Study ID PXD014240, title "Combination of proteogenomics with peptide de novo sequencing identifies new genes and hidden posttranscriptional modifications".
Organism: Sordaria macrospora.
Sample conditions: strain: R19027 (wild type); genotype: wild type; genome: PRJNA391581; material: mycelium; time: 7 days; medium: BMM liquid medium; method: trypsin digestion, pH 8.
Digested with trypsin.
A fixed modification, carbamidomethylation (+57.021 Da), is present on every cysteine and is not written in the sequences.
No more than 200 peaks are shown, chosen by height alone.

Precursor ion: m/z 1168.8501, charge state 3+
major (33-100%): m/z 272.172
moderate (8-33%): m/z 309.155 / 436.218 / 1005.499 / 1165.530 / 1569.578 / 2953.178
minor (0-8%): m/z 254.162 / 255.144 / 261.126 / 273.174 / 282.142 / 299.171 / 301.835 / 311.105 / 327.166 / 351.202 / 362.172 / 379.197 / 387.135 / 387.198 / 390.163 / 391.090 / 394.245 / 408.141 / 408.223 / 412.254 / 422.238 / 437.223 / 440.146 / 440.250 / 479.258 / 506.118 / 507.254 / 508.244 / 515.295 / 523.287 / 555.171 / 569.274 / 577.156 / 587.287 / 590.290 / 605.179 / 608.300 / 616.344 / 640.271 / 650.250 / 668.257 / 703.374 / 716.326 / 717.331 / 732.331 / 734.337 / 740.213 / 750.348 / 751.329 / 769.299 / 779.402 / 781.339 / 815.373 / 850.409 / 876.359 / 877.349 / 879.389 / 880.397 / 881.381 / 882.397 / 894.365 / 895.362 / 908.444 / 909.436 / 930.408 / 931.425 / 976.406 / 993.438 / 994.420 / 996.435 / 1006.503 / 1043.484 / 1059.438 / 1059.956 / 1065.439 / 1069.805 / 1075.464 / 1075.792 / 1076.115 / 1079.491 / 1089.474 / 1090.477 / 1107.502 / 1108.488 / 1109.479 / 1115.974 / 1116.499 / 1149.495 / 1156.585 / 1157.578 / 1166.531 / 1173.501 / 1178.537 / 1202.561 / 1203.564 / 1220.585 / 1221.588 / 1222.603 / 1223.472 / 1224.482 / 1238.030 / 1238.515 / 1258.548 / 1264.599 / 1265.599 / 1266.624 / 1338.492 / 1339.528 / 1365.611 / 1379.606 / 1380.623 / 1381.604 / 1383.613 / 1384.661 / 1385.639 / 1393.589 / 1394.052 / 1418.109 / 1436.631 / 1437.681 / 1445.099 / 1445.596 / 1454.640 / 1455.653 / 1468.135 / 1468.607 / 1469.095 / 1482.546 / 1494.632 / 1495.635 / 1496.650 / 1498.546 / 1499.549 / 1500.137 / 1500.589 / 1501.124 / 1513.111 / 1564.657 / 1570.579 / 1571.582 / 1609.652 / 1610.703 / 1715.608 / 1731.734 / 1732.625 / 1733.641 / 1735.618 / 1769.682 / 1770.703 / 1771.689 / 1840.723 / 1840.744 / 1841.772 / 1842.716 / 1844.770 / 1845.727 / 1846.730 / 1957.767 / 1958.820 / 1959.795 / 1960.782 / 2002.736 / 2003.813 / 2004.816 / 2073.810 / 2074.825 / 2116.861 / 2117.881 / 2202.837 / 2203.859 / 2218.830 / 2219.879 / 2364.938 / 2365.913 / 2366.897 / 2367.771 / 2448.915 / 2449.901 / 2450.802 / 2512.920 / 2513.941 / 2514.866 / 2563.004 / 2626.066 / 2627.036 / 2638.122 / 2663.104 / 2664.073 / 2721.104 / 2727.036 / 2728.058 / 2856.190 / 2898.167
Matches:
1. [-17.0265]-QVAPGATLM[+15.9949]YEDILYACDDDVCPEYTKDPR | almost certain, 99%
Monoisotopic mass: 3503.5207 Da
Explained intensity: 52%
Organism: Sordaria macrospora
Order not fixed by the main ion series: Q1-A3, L8-I13, C17-D18, P29-R30
Annotated peaks:
254.162 → y(2)-18
255.144 → y(2)-17
261.126 → int(LM[+15.9949])
272.172 → y(2)
273.174 → y(2) iso1
282.142 → b(3)
311.105 → int(M[+15.9949]Y)
327.166 → int(PGAT)
351.202 → a(4)
362.172 → b(4)-17
379.197 → b(4)
387.135 → int(CPE)
387.198 → y(3)
390.163 → int(PEY)
391.090 → int(CDD)
408.141 → int(YED)
408.223 → a(5)
436.218 → b(5)
437.223 → b(5) iso1
440.146 → int(M[+15.9949]YE)
440.250 → int(PGATL)
479.258 → a(6)
506.118 → int(CDDD)
507.254 → b(6)
515.295 → y(4)
555.171 → int(M[+15.9949]YED)
587.287 → int(PGATLM[+15.9949])
590.290 → b(7)-18
608.300 → b(7)
616.344 → y(5)
703.374 → b(8)-18
734.337 → int(PEYTKD)
779.402 → y(6)
850.409 → b(9)-18
876.359 → y(14)-18^2
908.444 → y(7)
1005.499 → y(8)
1006.503 → y(8) iso1
1165.530 → y(9)
1166.531 → y(9) iso1
1264.599 → y(10)
1265.599 → y(10) iso1
1379.606 → y(11)
1494.632 → y(12)
1495.635 → y(12) iso1
1496.650 → y(12) iso2
1769.682 → y(14)
1840.744 → y(15)
2003.813 → y(16)
2004.816 → y(16) iso1
2116.861 → y(17)
2117.881 → y(17) iso1